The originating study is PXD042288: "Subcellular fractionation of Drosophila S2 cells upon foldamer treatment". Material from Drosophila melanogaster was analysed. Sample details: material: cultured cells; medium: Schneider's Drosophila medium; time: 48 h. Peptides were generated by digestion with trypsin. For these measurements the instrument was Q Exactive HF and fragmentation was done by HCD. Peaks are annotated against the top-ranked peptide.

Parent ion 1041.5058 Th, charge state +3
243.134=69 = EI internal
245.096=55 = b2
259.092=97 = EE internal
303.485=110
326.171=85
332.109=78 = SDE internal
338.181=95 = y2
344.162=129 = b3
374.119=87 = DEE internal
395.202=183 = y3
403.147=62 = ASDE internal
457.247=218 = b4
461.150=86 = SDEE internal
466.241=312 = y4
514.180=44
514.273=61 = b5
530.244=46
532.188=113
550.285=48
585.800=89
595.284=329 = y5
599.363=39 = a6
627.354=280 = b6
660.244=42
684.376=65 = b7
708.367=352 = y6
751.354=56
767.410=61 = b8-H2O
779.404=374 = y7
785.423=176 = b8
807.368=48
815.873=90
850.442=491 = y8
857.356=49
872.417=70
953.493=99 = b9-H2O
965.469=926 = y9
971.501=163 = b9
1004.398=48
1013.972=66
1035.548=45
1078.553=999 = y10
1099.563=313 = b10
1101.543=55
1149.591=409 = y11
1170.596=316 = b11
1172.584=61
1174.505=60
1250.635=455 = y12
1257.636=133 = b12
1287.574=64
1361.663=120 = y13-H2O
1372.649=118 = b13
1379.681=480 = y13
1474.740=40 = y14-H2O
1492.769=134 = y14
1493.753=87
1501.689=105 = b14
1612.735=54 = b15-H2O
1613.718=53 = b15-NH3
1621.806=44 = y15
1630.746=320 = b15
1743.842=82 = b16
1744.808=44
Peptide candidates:
1) M(+15.99)PVIGIGTWQASDEEIETAIDAALEAGYR - highly likely
Modifications: oxidation on M1
Error: +1.3 ppm
Intensity explained: 86%
Bond coverage: 26 of 28
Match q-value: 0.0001
Species: Drosophila melanogaster
Order not fixed by the main ion series: M1-P2, Y28-R29